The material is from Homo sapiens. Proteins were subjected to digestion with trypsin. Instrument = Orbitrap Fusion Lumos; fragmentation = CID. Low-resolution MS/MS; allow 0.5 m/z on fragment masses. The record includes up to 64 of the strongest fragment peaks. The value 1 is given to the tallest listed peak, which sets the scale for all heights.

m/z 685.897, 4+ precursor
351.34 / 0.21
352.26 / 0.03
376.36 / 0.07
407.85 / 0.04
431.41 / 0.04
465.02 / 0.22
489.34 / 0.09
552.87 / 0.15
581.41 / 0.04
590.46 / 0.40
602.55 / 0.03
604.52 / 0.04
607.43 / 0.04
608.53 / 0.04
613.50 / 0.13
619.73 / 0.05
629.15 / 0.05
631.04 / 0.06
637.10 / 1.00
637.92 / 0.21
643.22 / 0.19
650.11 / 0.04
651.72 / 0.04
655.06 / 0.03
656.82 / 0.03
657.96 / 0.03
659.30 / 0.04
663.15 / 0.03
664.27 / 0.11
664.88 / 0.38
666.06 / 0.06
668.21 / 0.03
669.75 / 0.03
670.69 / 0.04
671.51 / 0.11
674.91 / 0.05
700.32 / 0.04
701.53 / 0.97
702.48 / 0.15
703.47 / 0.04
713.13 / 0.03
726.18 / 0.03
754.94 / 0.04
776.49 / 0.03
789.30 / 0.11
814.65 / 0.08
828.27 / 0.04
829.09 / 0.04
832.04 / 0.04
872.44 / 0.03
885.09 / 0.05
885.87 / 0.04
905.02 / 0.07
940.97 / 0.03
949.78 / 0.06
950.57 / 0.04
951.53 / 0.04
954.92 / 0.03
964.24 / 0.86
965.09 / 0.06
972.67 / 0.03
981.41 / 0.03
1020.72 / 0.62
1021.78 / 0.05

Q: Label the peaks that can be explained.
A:
mz,ion
701.53,y4 or b2
964.24,b13^2
1020.72,y16^2 or b14^2
465.02,b4^2
351.34,b2^2 or y4^2
489.34,y2
814.65,y5
376.36,y1
885.09,b11^2
604.52,y3
972.67,y7

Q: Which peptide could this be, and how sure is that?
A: [+229.1629]-NK[+229.1629]NLPPEEQM[+15.9949]ISALPDIK[+229.1629] (prob. 99%)

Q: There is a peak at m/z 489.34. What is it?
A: At m/z 489.34: y2, corresponding to the last 2 residues (IK), charge 1+.

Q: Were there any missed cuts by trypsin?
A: Yes, 1: after K2.

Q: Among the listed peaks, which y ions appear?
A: y1, y2, y3, y5 and y7.

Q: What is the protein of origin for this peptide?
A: Protein phosphatase 1G (PPM1G, O15355), residues 408 to 425.